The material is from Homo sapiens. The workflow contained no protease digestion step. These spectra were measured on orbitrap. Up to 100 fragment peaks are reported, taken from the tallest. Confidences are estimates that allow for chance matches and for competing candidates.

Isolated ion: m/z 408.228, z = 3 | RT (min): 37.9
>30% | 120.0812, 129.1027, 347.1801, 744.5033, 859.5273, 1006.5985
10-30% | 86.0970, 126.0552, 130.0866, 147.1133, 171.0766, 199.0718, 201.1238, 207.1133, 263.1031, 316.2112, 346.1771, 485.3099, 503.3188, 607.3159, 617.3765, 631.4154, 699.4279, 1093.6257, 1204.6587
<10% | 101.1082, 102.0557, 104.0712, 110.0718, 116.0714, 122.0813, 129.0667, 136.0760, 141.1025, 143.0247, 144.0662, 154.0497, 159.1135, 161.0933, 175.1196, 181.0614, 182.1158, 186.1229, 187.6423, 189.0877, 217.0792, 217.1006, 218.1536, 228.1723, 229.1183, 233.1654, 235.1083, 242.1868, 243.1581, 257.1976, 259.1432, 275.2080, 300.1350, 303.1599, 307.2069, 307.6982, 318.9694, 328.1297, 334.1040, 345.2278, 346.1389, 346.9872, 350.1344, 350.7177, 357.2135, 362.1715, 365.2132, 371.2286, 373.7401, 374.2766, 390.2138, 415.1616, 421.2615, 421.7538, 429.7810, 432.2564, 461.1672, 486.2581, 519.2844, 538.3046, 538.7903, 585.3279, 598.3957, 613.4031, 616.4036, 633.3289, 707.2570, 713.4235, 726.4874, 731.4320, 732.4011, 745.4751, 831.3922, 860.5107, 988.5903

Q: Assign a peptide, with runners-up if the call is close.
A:
1. ESFDIKEVKK, 99%

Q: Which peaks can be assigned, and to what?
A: imm. F (120.0812), y1-H2O (129.1027), y7 (859.5273), y6 (744.5033), y8 (1006.5985), y4 (503.3188), y5 (631.4154), imm. L/I (86.0970), y1 (147.1133), internal DI-CO (201.1238), internal SF-CO (207.1133), y9 (1093.6257), y5++ (316.2112), internal FD (263.1031), y4-H2O (485.3099), y1-NH3 (130.0866), b2-H2O (199.0718), a2 (189.0877), a1 (102.0557), y2 (275.2080), y6-H2O (726.4874), y8-H2O (988.5903), y7-H2O++ (421.2615), y3++ (187.6423), internal SF (235.1083), b4-H2O (461.1672), y9+++ (365.2132), y3 (374.2766), internal IK (242.1868), internal SFD (350.1344), y5-NH3++ (307.6982), internal DIK (357.2135), y7-NH3++ (421.7538), y5-H2O++ (307.2069), b3-H2O (346.1389), internal DIKE (486.2581), internal VK (228.1723), y5-H2O (613.4031), b7-H2O (831.3922), y2-H2O (257.1976), internal DI (229.1183), b9++ (538.7903), internal IKE (371.2286), imm. K (101.1082), b2 (217.0792), y4-H2O++ (243.1581)